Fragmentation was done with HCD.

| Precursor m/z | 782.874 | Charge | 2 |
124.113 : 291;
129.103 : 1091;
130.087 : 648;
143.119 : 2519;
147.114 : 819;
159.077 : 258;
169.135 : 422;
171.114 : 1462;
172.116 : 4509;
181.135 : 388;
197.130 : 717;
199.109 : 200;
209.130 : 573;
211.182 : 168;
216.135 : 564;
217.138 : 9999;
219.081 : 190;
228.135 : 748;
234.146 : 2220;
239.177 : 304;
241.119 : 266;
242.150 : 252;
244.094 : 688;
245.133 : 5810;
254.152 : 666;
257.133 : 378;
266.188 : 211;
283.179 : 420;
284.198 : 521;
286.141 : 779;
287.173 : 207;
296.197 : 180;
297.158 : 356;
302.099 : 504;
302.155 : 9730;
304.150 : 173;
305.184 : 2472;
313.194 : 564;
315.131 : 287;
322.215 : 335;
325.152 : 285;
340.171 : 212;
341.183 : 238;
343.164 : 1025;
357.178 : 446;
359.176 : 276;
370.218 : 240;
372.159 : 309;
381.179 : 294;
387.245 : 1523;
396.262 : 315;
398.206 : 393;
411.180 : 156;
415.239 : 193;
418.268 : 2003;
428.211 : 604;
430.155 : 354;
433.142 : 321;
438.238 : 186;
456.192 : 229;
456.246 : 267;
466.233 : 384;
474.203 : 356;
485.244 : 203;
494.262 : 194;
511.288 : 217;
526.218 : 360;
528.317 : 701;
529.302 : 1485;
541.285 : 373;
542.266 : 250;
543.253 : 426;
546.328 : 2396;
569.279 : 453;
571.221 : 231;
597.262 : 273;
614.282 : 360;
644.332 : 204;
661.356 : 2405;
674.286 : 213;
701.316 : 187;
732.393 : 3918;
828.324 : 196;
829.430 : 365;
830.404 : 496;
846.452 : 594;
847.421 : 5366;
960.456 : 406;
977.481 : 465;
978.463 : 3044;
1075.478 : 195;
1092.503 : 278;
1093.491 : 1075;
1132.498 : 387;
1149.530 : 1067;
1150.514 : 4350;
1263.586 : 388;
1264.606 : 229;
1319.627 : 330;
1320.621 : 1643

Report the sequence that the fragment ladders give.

Precursor m/z 782.874 at 2+ works out to 1563.733 Da neutral mass.

y ladder from the C-terminus, baseline water + proton = 19.018:
y1 147.114: +128.096 = K
y2 234.146: +87.032 = S
y3 305.184: +71.038 = A
y4 418.268: +113.084 = L/I
y5 546.328: +128.060 = Q
y6 661.356: +115.028 = D
y7 732.393: +71.037 = A
y8 847.421: +115.028 = perhaps D
y9 978.463: +131.042 = M
y10 1093.491: +115.028 = D
y11 1150.514: +57.023 = G
y12 1263.586: +113.072 = L/I
y13 1320.621: +57.035 = G
Gap between the last y ion and the whole peptide (MH+): 244.12 = a mass that would fit F + P, or L/I + M

From a start of one proton (1.007), the b ions read from the N-terminal end:
b2 245.133: +244.126 = a mass that would fit F + P, or L/I + M
b3 302.155: +57.022 = G
b4 415.239: +113.084 = L/I

So far the sequence reads {244.126}GLGDM{115.028}ADQLASK, with masses in place of the unread parts. Read L as L or I.

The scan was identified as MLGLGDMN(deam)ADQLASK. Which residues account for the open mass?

Gap 244.126 -> ML (244.125)
Gap 115.028 -> N(deam) (115.027)
The whole peptide comes to 1563.727 Da, against 1563.733 measured.

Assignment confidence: 0.99
Fragment matches: y1-H2O = 129.103, y1-NH3 = 130.087, int. LG-CO = 143.119, y1 = 147.114, int. AS = 159.077, int. LG = 171.114, y2-H2O = 216.135, a2 = 217.138, int. GLG = 228.135, y2 = 234.146, int. QL = 242.150, int. DQ = 244.094, b2 = 245.133, int. LGL = 284.198, int. LGD = 286.141, y3-H2O = 287.173, int. N(deam)AD = 302.099, b3 = 302.155, y3 = 305.184, int. ADQ = 315.131, int. GLGD = 343.164, int. DQL = 357.178, a4 = 387.245, b4 = 415.239, y4 = 418.268, int. DMN(deam)A = 433.142, y5-H2O = 528.317, y5-NH3 = 529.302, y5 = 546.328, b6-H2O = 569.279, y6-NH3 = 644.332, y6 = 661.356, y7 = 732.393, y8 = 847.421, y9-H2O = 960.456, y9 = 978.463, y10-H2O = 1075.478, y10 = 1093.491, y11-H2O = 1132.498, y11 = 1150.514, y12 = 1263.586, y13 = 1320.621